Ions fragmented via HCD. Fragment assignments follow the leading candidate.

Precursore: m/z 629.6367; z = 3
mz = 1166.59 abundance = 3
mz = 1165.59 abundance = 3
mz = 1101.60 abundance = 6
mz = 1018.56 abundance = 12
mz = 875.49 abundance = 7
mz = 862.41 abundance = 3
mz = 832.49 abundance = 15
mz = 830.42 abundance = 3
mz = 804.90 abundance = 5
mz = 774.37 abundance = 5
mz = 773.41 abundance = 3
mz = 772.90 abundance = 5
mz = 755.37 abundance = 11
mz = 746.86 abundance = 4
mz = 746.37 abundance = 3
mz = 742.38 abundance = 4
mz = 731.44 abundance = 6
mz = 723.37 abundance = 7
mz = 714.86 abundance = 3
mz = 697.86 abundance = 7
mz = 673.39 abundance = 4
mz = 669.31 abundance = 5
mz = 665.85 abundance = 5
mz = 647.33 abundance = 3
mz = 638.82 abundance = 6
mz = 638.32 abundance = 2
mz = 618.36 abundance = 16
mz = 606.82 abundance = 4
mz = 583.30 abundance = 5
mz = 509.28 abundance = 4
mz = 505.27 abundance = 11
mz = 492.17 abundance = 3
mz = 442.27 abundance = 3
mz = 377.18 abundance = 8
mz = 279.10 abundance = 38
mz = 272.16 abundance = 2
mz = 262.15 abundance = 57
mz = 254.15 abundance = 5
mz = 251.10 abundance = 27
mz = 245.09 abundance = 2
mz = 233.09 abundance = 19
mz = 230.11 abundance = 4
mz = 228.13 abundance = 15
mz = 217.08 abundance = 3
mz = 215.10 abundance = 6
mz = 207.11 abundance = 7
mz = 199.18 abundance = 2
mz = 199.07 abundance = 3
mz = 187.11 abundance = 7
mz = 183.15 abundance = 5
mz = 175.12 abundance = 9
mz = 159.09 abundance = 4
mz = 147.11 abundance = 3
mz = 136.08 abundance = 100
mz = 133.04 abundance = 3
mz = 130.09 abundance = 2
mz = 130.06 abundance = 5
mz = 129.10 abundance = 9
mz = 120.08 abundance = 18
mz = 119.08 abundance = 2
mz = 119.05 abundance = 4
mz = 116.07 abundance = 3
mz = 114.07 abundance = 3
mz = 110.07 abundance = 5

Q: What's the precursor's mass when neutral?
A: 1885.888 Da, the result of (m/z minus 1.00728) times 3.

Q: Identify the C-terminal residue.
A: It is arginine (R).

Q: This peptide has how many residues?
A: 15 residues in total.

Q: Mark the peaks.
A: 175.12 [y1 +R], 262.15 [y2 +S], 377.18 [y3 +D], 505.27 [y4 +K], 618.36 [y5 +L], 731.44 [y6 +I], 832.49 [y7 +T], 1018.56 [y8 +W], 1165.59 [y9 +M[+15.9949]], 583.30 [y9++], 647.33 [y10++ +Q], 697.86 [y11++ +T], 755.37 [y12++ +D], 804.90 [y13++ +V], 862.41 [y14++ +D], 279.10 [b2 +YD], 1101.60 [y9-CH4SO], 638.32 [y10-H2O++], 638.82 [y10-NH3++], 665.85 [y11-CH4SO++], 723.37 [y12-CH4SO++], 746.37 [y12-H2O++], 772.90 [y13-CH4SO++], 830.42 [y14-CH4SO++], 746.86 [b12-H2O++], 251.10 [a2], 187.11 [int DV-CO], 199.07 [int DT-H2O], 215.10 [int DV], 217.08 [int DT], 230.11 [int TQ], 492.17 [int DTQM[+15.9949]], 136.08 [imm(Y)], 159.09 [imm(W)], 1166.59 [y9 13C]

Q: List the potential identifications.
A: YDVDTQM[+15.9949]WTILKDSR
Estimated confidence: high